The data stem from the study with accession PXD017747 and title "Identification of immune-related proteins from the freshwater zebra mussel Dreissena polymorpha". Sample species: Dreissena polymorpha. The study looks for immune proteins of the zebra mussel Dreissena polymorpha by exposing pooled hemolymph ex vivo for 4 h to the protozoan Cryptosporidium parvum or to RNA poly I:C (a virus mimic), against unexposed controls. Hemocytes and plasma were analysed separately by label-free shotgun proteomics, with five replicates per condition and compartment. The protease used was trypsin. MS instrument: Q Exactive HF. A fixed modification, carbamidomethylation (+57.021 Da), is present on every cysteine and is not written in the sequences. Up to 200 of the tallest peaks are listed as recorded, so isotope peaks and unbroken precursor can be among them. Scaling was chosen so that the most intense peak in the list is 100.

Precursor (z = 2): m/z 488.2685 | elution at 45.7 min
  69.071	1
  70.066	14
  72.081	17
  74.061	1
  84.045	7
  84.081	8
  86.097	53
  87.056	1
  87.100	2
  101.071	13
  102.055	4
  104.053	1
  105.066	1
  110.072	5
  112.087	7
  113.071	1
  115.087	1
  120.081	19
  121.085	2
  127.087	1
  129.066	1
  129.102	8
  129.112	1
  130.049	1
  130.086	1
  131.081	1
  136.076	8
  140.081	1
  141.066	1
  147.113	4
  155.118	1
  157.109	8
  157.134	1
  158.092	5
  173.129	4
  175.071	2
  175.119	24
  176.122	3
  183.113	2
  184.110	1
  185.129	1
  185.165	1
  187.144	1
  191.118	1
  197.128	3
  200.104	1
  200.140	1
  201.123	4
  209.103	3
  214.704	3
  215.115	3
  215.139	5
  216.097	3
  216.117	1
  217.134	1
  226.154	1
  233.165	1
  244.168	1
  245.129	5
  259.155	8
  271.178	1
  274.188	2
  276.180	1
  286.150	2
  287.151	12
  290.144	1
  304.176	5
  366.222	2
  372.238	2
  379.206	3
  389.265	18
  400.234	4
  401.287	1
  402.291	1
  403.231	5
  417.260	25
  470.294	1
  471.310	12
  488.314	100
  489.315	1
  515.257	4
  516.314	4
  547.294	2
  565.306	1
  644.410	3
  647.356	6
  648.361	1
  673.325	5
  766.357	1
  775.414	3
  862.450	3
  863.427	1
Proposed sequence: LSQMILDR, 0.99
PTMs: none
Chemical formula: C41H74N12O13S
Precursor mass error: +0.6 ppm
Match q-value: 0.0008
From protein: PCI domain-containing protein (DPMN_065823, A0A9D3YX69)
Residues: 481-488
Protein's organism: Dreissena polymorpha
Order taken from the database: none
Identified fragments:
175.119  y1
290.144  y2
403.231  y3
516.314  y4
647.356  y5
775.414  y6
862.450  y7
201.123  b2
157.109  y1-H2O
158.092  y1-NH3
379.206  y6-H2O^2+
183.113  b2-H2O
173.129  a2
84.045  immonium Q-NH3
86.097  immonium L/I
101.071  immonium Q
104.053  immonium M
112.087  immonium R-NH3
129.112  immonium R
87.100  immonium L/I isotope
176.122  y1 isotope
648.361  y5 isotope